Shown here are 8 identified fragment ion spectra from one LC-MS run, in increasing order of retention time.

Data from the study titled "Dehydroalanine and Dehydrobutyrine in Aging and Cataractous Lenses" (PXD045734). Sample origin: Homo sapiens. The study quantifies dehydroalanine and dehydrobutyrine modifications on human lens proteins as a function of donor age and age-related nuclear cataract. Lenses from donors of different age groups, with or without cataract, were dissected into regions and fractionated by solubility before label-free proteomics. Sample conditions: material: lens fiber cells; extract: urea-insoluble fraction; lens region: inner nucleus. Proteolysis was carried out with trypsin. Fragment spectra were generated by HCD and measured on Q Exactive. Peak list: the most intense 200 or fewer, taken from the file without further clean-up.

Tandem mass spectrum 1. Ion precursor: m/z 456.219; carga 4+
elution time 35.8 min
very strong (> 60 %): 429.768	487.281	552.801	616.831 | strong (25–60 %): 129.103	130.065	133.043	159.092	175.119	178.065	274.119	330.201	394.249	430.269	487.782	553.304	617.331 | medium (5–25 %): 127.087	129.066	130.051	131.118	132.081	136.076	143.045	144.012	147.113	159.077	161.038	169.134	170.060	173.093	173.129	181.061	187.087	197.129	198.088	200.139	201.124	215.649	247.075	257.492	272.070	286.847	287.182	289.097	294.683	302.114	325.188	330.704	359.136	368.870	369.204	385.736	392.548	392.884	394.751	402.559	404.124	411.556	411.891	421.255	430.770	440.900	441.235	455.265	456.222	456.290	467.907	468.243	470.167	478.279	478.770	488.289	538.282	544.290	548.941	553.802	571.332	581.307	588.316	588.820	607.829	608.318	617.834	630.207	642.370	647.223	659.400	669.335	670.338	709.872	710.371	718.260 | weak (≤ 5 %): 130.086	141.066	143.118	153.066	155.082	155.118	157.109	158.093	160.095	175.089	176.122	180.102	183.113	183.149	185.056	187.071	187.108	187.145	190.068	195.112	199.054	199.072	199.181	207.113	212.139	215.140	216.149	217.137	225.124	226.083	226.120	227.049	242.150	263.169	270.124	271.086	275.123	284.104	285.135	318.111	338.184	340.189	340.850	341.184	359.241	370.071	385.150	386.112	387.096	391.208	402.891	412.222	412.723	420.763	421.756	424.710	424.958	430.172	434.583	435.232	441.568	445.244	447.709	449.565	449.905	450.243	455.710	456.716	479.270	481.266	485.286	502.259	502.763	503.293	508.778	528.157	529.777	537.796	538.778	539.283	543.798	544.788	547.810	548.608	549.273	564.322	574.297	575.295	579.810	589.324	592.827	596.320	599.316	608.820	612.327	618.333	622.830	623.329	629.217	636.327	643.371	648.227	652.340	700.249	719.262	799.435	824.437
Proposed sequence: C[+57.0215]QDWGAMDAKAGSLRR
Match probability: 99%
Close rivals: none in contention
Formula: C74H120N26O24S2
Explained peaks:
129.066  GA internal
133.043  a(1)
157.109  y(1)-H2O
158.093  y(1)-NH3
159.077  DA-CO internal
159.092  W immonium
160.095  W immonium 13C
173.129  SL-CO internal
175.119  y(1)
176.122  y(1) 13C
183.113  SL-H2O internal
187.071  DA internal
200.139  AK internal
201.124  SL internal
247.075  MD internal
263.169  y(7) 3+
271.086  b(2)-H2O
272.070  b(2)-NH3
274.119  DW-CO internal
275.123  DW-CO internal 13C
286.847  y(8) 3+
287.182  y(8) 3+ 13C
289.097  b(2)
294.683  y(5) 2+
302.114  DW internal
318.111  AMD internal
325.188  y(9) 3+
330.201  y(6) 2+
330.704  y(6) 2+ 13C
359.136  DWG internal
368.870  y(10) 3+
369.204  y(10) 3+ 13C
385.736  y(7)-NH3 2+
386.112  b(3)-H2O
387.096  b(3)-NH3
392.548  y(11) 3+
392.884  y(11) 3+ 13C
394.249  y(7) 2+
394.751  y(7) 2+ 13C
404.124  b(3)
411.556  y(12) 3+
411.891  y(12) 3+ 13C
412.222  y(12) 3+ 13C2
420.763  y(8)-H2O 2+
421.255  y(8)-NH3 2+
421.756  y(8)-NH3 2+ 13C
429.768  y(8) 2+
430.172  QDW internal
430.269  y(8) 2+ 13C
430.770  y(8) 2+ 13C2
478.279  y(9)-H2O 2+
478.770  y(9)-NH3 2+
479.270  y(9)-NH3 2+ 13C
487.281  y(9) 2+
487.782  y(9) 2+ 13C
543.798  y(10)-H2O 2+
544.290  y(10)-NH3 2+
544.788  y(10)-NH3 2+ 13C
552.801  y(10) 2+
553.304  y(10) 2+ 13C
553.802  y(10) 2+ 13C2
571.332  y(5)-NH3
579.810  y(11)-NH3 2+
588.316  y(11) 2+
588.820  y(11) 2+ 13C
589.324  y(11) 2+ 13C2
607.829  y(12)-H2O 2+
608.318  y(12)-NH3 2+
608.820  y(12)-NH3 2+ 13C
616.831  y(12) 2+
617.331  y(12) 2+ 13C
617.834  y(12) 2+ 13C2
618.333  y(12) 2+ 13C3
629.217  b(5)-H2O
642.370  y(6)-NH3
643.371  y(6)-NH3 13C
647.223  b(5)
648.227  b(5) 13C
659.400  y(6)
700.249  b(6)-H2O
709.872  y(13) 2+
710.371  y(13) 2+ 13C
718.260  b(6)
719.262  b(6) 13C

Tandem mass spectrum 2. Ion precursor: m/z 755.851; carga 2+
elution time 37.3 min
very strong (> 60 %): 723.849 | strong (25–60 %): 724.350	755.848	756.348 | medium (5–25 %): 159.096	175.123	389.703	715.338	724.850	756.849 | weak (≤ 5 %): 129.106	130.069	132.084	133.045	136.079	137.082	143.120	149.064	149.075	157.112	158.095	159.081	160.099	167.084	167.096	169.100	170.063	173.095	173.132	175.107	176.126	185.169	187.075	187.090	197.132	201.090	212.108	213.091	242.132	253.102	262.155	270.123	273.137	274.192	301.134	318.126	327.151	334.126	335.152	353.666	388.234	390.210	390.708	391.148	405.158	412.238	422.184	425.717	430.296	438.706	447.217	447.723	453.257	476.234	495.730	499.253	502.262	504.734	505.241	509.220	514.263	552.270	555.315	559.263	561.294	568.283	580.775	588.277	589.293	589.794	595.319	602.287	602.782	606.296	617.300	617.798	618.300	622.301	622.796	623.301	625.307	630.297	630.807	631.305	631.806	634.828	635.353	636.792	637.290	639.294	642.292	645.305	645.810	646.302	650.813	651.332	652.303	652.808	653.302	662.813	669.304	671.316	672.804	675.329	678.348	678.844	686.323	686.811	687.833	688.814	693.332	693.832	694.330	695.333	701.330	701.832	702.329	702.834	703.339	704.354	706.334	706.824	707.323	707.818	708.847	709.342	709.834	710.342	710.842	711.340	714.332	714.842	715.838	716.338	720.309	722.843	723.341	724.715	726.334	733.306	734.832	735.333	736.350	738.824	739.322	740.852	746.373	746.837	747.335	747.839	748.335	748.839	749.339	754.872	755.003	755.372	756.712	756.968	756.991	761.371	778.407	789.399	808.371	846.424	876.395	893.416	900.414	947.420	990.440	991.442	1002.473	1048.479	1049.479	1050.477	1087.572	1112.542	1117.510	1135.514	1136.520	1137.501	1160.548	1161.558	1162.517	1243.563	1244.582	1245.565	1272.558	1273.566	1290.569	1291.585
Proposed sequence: WM[+15.9949]GLNDRLSSC[+57.0215]R
Match probability: 90%
Close rivals: none in contention
Formula: C61H99N21O20S2
Explained peaks:
158.095  y(1)-NH3
270.123  b(2)-CH4SO
318.126  y(2)-NH3
334.126  b(2)
335.152  y(2)
389.703  y(6) 2+
391.148  b(3)
405.158  y(3)-NH3
422.184  y(3)
438.706  y(7)-NH3 2+
447.217  y(7) 2+
447.723  y(7) 2+ 13C
495.730  y(8)-NH3 2+
509.220  y(4)
552.270  y(9)-NH3 2+
580.775  y(10)-NH3 2+
589.293  y(10) 2+
589.794  y(10) 2+ 13C
622.301  y(5)
623.301  y(5) 13C
630.807  y(11)-CH4SO 2+
631.305  y(11)-CH4SO 2+ 13C
631.806  y(11)-CH4SO 2+ 13C2
662.813  y(11) 2+
669.304  b(6)-CH4SO
723.849  precursor-CH4SO 2+
724.350  precursor-CH4SO 2+ 13C
724.850  precursor-CH4SO 2+ 13C2
733.306  b(6)
746.837  precursor-H2O 2+
747.335  precursor-NH3 2+
747.839  precursor-NH3 2+ 13C
755.848  precursor 2+
756.348  precursor 2+ 13C
756.849  precursor 2+ 13C2
761.371  y(6)-NH3
778.407  y(6)
876.395  y(7)-NH3
990.440  y(8)-NH3
991.442  y(8)-NH3 13C
1002.473  b(8)
1160.548  y(10)-NH3
1161.558  y(10)-NH3 13C

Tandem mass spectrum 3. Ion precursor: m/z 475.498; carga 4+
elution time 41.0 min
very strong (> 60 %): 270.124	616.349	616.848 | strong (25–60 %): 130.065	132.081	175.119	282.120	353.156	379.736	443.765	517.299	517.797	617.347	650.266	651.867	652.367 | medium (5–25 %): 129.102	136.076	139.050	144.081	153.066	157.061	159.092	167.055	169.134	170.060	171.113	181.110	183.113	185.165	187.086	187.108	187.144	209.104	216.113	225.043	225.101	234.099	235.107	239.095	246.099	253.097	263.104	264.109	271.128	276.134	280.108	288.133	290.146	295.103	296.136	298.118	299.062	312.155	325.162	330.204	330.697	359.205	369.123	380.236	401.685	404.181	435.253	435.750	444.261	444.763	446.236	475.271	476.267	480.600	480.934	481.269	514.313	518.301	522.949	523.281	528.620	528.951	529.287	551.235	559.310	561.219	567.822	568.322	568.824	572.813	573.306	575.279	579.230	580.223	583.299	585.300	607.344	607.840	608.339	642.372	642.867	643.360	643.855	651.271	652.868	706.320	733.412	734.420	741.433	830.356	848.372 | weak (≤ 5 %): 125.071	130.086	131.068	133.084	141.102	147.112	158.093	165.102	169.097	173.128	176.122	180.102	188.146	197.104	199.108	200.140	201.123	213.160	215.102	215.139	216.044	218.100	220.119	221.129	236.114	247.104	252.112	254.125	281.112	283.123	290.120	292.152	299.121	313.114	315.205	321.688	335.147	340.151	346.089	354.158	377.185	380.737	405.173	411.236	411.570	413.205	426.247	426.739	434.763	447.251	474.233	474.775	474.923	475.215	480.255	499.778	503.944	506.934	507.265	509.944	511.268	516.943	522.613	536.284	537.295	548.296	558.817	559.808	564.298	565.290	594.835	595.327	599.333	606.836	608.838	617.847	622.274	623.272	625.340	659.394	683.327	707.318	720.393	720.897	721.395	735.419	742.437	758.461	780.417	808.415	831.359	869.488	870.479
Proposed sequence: EWGSHAPTFQVQSIRR
Match probability: 99%
Close rivals: none in contention
Formula: C84H127N27O24
Explained peaks:
158.093  y(1)-NH3
159.092  W immonium
175.119  y(1)
176.122  y(1) 13C
264.109  GSH-H2O internal
282.120  GSH internal
283.123  GSH internal 13C
288.133  a(2)
290.120  b(5)-H2O 2+
296.136  SHA internal
298.118  b(2)-H2O
299.121  b(2)-H2O 13C
321.688  y(5)-NH3 2+
330.204  y(5) 2+
353.156  GSHA internal
354.158  GSHA internal 13C
377.185  TFQ internal
379.736  y(6) 2+
380.236  y(6) 2+ 13C
380.737  y(6) 2+ 13C2
411.236  y(10) 3+
411.570  y(10) 3+ 13C
434.763  y(7)-H2O 2+
435.253  y(7)-NH3 2+
443.765  y(7) 2+
474.233  PTFQ internal
480.600  y(12) 3+
480.934  y(12) 3+ 13C
481.269  y(12) 3+ 13C2
514.313  y(4)-NH3
517.299  y(8) 2+
517.797  y(8) 2+ 13C
518.301  y(8) 2+ 13C2
528.620  y(14) 3+
528.951  y(14) 3+ 13C
529.287  y(14) 3+ 13C2
558.817  y(9)-H2O 2+
559.310  y(9)-NH3 2+
559.808  y(9)-NH3 2+ 13C
567.822  y(9) 2+
568.322  y(9) 2+ 13C
568.824  y(9) 2+ 13C2
573.306  PTFQV internal
579.230  b(5)-H2O
607.344  y(10)-H2O 2+
616.349  y(10) 2+
616.848  y(10) 2+ 13C
617.347  y(10) 2+ 13C2
617.847  y(10) 2+ 13C3
642.372  y(5)-NH3
643.360  y(11)-NH3 2+
650.266  b(6)-H2O
651.271  b(6)-H2O 13C
651.867  y(11) 2+
652.367  y(11) 2+ 13C
652.868  y(11) 2+ 13C2
659.394  y(5)
720.393  y(12) 2+
720.897  y(12) 2+ 13C
721.395  y(12) 2+ 13C2
741.433  y(6)-NH3
742.437  y(6)-NH3 13C
758.461  y(6)
848.372  b(8)-H2O
869.488  y(7)-NH3

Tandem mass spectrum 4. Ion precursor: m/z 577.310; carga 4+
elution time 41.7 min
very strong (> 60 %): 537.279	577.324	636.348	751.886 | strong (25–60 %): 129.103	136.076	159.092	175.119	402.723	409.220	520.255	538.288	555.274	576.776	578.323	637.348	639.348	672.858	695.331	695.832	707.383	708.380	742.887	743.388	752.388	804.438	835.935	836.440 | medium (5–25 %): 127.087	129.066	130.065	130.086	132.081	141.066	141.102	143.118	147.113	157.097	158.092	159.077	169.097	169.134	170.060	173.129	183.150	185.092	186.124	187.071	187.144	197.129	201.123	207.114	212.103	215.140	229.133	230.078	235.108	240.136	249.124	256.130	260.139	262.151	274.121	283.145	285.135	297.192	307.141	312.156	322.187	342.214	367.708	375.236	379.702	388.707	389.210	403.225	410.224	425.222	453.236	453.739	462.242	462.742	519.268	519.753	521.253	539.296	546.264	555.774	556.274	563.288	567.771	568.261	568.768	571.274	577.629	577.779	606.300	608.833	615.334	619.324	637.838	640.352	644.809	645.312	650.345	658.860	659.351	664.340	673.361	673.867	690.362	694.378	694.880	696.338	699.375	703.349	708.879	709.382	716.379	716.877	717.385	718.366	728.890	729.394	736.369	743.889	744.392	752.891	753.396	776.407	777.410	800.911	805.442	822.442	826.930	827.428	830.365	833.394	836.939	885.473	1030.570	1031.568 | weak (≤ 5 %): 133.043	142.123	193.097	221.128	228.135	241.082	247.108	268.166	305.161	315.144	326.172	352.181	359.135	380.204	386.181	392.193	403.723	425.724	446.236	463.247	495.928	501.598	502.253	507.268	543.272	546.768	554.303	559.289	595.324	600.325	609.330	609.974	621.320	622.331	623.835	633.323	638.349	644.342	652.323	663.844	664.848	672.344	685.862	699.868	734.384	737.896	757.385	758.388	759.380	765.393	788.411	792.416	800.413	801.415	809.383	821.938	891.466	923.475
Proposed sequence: KEYRKPIDWGAASPAVQSFR
Match probability: 99%
Close rivals: none in contention
Formula: C105H160N30O29
Explained peaks:
129.066  GA internal
136.076  Y immonium
141.066  AS-H2O internal
141.102  PA-CO internal
157.097  SP-CO internal
158.092  y(1)-NH3
159.077  AS internal
159.092  W immonium
169.097  PA internal
175.119  y(1)
185.092  SP internal
207.114  SF-CO internal
228.135  VQ internal
235.108  SF internal
240.136  b(2)-H2O
256.130  ASP internal
260.139  y(4)-H2O 2+
268.166  PAV internal
305.161  y(2)-NH3
315.144  WGA internal
322.187  y(2)
326.172  PID internal
359.135  DWG internal
386.181  WGAA internal
392.193  y(3)-NH3
402.723  y(7) 2+
403.225  y(7) 2+ 13C
403.723  y(7) 2+ 13C2
409.220  y(3)
410.224  y(3) 13C
446.236  y(8) 2+
501.598  b(13) 3+
519.268  y(4)-H2O
520.255  y(4)-NH3
537.279  y(4)
608.833  b(9) 2+
609.330  b(9) 2+ 13C
619.324  y(5)-NH3
636.348  y(5)
637.348  y(5) 13C
638.349  y(5) 13C2
664.340  b(11)-NH3 2+
672.858  b(11) 2+
673.361  b(11) 2+ 13C
673.867  b(11) 2+ 13C2
690.362  y(6)-NH3
699.375  b(12)-H2O 2+
699.868  b(12)-NH3 2+
707.383  y(6)
708.380  y(6) 13C
709.382  y(6) 13C2
742.887  b(13)-H2O 2+
743.388  b(13)-H2O 2+ 13C
743.889  b(13)-H2O 2+ 13C2
744.392  b(13)-H2O 2+ 13C3
751.886  b(13) 2+
752.388  b(13) 2+ 13C
752.891  b(13) 2+ 13C2
753.396  b(13) 2+ 13C3
800.413  b(14) 2+
800.911  b(14) 2+ 13C
801.415  b(14) 2+ 13C2
804.438  y(7)
805.442  y(7) 13C
826.930  b(15)-H2O 2+
827.428  b(15)-NH3 2+
835.935  b(15) 2+
836.440  b(15) 2+ 13C
836.939  b(15) 2+ 13C2
885.473  b(16) 2+
891.466  y(8)
1030.570  b(8)
1031.568  b(8) 13C

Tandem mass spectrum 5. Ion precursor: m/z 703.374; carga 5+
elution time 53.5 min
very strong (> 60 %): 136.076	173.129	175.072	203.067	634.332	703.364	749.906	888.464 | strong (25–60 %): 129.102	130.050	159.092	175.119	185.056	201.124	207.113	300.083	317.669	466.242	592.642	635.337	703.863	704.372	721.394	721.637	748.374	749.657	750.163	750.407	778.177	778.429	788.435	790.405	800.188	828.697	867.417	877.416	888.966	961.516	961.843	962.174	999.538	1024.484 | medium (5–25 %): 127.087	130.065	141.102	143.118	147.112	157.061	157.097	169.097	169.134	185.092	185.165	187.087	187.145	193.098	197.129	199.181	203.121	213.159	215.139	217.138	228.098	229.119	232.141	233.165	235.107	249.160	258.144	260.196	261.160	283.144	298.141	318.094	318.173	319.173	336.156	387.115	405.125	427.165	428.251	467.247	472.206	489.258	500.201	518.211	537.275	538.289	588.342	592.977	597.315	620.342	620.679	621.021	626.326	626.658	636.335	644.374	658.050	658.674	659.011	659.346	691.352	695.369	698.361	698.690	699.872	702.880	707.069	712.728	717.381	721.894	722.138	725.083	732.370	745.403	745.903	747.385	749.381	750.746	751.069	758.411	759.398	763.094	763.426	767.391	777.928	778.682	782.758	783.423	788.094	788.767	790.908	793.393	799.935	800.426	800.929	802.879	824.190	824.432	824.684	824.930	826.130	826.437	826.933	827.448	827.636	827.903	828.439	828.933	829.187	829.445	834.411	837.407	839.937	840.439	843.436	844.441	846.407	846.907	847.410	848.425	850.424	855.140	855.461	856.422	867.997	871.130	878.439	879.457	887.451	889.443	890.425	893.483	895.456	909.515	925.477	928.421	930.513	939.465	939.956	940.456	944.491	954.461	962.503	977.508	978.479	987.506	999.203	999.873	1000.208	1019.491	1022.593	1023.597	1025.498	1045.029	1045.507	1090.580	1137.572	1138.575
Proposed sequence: DSDSLLSLRPLNIDSPHHKLHLFENPAFSGR
Match probability: 99%
Close rivals: none in contention
Formula: C156H242N46O47
Explained peaks:
175.072  a(2)
175.119  y(1)
185.056  b(2)-H2O
203.067  b(2)
232.141  y(2)
300.083  b(3)-H2O
317.669  y(6) 2+
318.094  b(3)
318.173  y(6) 2+ 13C
319.173  y(3)
387.115  b(4)-H2O
405.125  b(4)
466.242  y(4)
467.247  y(4) 13C
500.201  b(5)-H2O
518.211  b(5)
537.275  y(5)
597.315  y(15) 3+
634.332  y(6)
635.337  y(6) 13C
636.335  y(6) 13C2
658.674  y(17) 3+
659.011  y(17) 3+ 13C
659.346  y(17) 3+ 13C2
703.364  precursor 5+
748.374  y(7)
749.381  y(7) 13C
758.411  y(13) 2+
826.933  y(14) 2+
877.416  y(8)
961.516  y(25) 3+
961.843  y(25) 3+ 13C
962.174  y(25) 3+ 13C2
962.503  y(25) 3+ 13C3
987.506  b(9)
999.203  y(26) 3+
999.538  y(26) 3+ 13C
999.873  y(26) 3+ 13C2
1000.208  y(26) 3+ 13C3
1024.484  y(9)
1045.029  y(18) 2+
1137.572  y(10)
1138.575  y(10) 13C

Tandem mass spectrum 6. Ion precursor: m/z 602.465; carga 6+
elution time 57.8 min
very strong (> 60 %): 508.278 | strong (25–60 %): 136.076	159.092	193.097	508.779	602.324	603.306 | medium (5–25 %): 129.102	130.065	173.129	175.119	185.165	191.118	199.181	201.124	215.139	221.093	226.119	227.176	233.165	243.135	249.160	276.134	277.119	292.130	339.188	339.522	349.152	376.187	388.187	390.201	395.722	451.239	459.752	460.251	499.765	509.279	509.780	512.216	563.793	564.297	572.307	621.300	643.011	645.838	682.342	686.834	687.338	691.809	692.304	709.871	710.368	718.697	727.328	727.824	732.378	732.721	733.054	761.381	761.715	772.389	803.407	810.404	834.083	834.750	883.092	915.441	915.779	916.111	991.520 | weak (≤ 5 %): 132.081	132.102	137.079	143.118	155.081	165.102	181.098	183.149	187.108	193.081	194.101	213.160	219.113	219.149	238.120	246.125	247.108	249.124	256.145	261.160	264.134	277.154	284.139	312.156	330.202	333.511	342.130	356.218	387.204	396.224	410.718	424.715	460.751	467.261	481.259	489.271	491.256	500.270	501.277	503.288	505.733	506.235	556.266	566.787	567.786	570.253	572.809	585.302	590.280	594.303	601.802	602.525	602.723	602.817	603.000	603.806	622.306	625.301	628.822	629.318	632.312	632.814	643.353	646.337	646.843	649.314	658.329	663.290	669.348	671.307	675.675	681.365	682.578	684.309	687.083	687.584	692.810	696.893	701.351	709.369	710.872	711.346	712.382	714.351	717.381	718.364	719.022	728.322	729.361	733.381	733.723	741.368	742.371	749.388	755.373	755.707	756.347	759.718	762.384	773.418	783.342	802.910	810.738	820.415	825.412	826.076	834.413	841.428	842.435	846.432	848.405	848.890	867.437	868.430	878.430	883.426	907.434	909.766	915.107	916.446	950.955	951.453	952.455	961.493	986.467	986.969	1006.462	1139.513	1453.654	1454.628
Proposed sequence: GYQYLLEPGDFRHWNEWGAFQPQMQSLRR
Match probability: 90%
Close rivals: none in contention
Formula: C165H233N47O44S
Explained peaks:
136.076  Y immonium
137.079  Y immonium 13C
155.081  PG internal
159.092  W immonium
173.129  SL-CO internal
175.119  y(1)
191.118  AF-CO internal
193.097  a(2)
194.101  a(2) 13C
199.181  LL-CO internal
201.124  SL internal
215.139  LE-CO internal
219.113  AF internal
221.093  b(2)
226.119  QP internal
227.176  LL internal
243.135  LE internal
249.160  YL-CO internal
264.134  YQ-CO internal
276.134  FQ internal
277.154  YL internal
292.130  YQ internal
330.202  y(5) 2+
339.188  y(8) 3+
339.522  y(8) 3+ 13C
349.152  b(3)
356.218  LLE internal
395.722  y(6) 2+
396.224  y(6) 2+ 13C
451.239  y(7)-NH3 2+
459.752  y(7) 2+
460.251  y(7) 2+ 13C
460.751  y(7) 2+ 13C2
499.765  y(8)-NH3 2+
500.270  y(8)-NH3 2+ 13C
508.278  y(8) 2+
508.779  y(8) 2+ 13C
509.279  y(8) 2+ 13C2
509.780  y(8) 2+ 13C3
512.216  b(4)
556.266  DFRH internal
563.793  y(9)-NH3 2+
564.297  y(9)-NH3 2+ 13C
572.307  y(9) 2+
572.809  y(9) 2+ 13C
625.301  b(5)
645.838  y(10) 2+
646.337  y(10) 2+ 13C
646.843  y(10) 2+ 13C2
681.365  y(11) 2+
701.351  y(12)-NH3 2+
709.871  y(12) 2+
710.368  y(12) 2+ 13C
710.872  y(12) 2+ 13C2
711.346  b(12)-H2O 2+
773.418  y(6)-NH3
802.910  y(13) 2+
825.412  y(19) 3+
915.107  y(22) 3+
915.441  y(15)-H2O 2+

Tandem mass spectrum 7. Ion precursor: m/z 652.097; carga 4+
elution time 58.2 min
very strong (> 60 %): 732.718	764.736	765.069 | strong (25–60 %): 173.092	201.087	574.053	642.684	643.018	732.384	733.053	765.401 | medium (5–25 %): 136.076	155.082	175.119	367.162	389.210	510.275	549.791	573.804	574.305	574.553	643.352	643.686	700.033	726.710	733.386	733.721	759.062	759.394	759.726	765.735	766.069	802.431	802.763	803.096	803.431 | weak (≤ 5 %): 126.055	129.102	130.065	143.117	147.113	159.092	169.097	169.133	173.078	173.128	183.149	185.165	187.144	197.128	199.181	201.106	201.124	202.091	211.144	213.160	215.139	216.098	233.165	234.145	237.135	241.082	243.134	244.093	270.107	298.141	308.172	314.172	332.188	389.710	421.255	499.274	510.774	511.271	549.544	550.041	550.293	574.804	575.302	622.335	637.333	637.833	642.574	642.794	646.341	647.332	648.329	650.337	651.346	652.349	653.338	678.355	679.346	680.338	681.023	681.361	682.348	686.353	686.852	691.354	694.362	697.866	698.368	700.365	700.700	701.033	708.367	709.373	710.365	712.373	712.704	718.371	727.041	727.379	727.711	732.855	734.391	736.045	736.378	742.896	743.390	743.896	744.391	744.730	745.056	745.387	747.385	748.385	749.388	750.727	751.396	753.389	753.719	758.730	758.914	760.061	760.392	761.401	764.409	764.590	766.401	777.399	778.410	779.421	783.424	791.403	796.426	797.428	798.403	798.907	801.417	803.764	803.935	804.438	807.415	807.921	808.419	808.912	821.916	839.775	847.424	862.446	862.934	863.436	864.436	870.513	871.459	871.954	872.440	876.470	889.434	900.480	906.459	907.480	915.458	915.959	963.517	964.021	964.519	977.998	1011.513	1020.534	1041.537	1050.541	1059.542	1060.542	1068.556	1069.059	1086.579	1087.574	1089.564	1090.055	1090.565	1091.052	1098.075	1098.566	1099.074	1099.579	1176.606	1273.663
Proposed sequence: VHALEQVSQELETQLRMHLESK
Match probability: 90%
Close rivals: none in contention
Formula: C111H185N33O37S
Explained peaks:
129.102  y(1)-H2O
147.113  y(1)
173.092  y(3)-H2O 2+
234.145  y(2)
237.135  b(2)
308.172  b(3)
389.210  b(7) 2+
389.710  b(7) 2+ 13C
421.255  b(4)
575.302  y(19) 4+
678.355  b(6)
682.348  b(12) 2+
686.353  y(11) 2+
686.852  y(11) 2+ 13C
732.855  b(13) 2+
742.896  y(12) 2+
748.385  b(19) 3+
791.403  b(20) 3+
798.403  y(13)-H2O 2+
798.907  y(13)-H2O 2+ 13C
807.415  y(13) 2+
807.921  y(13) 2+ 13C
808.419  y(13) 2+ 13C2
847.424  b(8)-NH3
862.446  y(14)-H2O 2+
862.934  y(14)-NH3 2+
863.436  y(14)-NH3 2+ 13C
871.459  y(14) 2+
871.954  y(14) 2+ 13C
900.480  y(7)
906.459  y(15)-NH3 2+
1176.606  y(20)-NH3 2+

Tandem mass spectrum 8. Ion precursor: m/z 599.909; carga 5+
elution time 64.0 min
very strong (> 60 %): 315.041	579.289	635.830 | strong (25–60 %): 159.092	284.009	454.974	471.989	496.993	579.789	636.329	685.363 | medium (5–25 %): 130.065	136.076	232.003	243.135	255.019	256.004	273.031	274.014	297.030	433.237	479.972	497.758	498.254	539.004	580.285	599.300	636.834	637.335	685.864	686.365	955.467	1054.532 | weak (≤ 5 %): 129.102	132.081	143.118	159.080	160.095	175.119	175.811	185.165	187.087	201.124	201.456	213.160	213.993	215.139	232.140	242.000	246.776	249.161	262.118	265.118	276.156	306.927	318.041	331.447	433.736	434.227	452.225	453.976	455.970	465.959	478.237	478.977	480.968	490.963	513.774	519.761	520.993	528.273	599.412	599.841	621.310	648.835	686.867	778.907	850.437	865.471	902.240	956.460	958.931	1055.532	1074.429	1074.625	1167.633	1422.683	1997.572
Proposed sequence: FNEIHSLNVLEGSWVLYELSNYRGR
Match probability: 99%
Close rivals: none in contention
Formula: C136H203N37O40
Explained peaks:
136.076  Y immonium
159.092  W immonium
160.095  W immonium 13C
175.119  y(1)
185.165  VL-CO internal
201.124  SL internal
213.160  VL internal
215.139  EI-CO internal
232.140  y(2)
243.135  EI internal
262.118  b(2)
276.156  y(4) 2+
433.237  y(7) 2+
433.736  y(7) 2+ 13C
452.225  HSLN internal
478.237  b(8) 2+
497.758  y(8) 2+
579.289  y(9) 2+
579.789  y(9) 2+ 13C
580.285  y(9) 2+ 13C2
635.830  y(10) 2+
636.329  y(10) 2+ 13C
636.834  y(10) 2+ 13C2
637.335  y(10) 2+ 13C3
648.835  b(11) 2+
685.363  y(11) 2+
685.864  y(11) 2+ 13C
686.365  y(11) 2+ 13C2
686.867  y(11) 2+ 13C3
850.437  y(14) 2+
865.471  y(7)
955.467  b(8)
1054.532  b(9)
1055.532  b(9) 13C